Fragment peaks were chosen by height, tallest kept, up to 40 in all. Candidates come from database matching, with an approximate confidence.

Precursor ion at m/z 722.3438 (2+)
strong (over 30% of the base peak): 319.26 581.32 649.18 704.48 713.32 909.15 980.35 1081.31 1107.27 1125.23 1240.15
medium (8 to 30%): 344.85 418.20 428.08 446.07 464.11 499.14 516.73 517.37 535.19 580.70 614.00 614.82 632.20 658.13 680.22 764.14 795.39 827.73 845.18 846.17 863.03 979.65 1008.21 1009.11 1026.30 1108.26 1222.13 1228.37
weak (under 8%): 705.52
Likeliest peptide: AGSFTANDVYVDGK
Chance of being right: 99%
Modified residues: none
Matched intensity: 73%
Backbone bonds with an ion: 10 of 13
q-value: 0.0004
Taxon: Trichococcus patagoniensis
Peak assignments:
319.26	y3+
344.85	b4-H2O+
418.20	y4+
446.07	b5-H2O+
464.11	b5+
535.19	b6+
581.32	y5+
614.82	y11++
632.20	b7-NH3+
649.18	b7+
658.13	y12++
680.22	y6+
713.32	prec-H2O++
764.14	b8+
795.39	y7+
845.18	b9-H2O+
863.03	b9+
909.15	y8+
980.35	y9+
1008.21	b10-H2O+
1009.11	b10-H2O+ iso1
1026.30	b10+
1081.31	y10+
1125.23	b11+
1228.37	y11+

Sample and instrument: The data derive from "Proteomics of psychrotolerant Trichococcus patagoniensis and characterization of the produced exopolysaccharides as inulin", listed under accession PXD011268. Sample from Trichococcus patagoniensis. Conditions of this sample: strain: DSM 18806T; material: cells; treatment: growth at 0 °C; extract: French press lysate, in-gel tryptic digest; fraction: gel slice b. Proteins were subjected to digestion with trypsin. Instrument: LTQ Orbitrap (fragmentation by CID). MS2 resolution: low (0.5 m/z tolerance).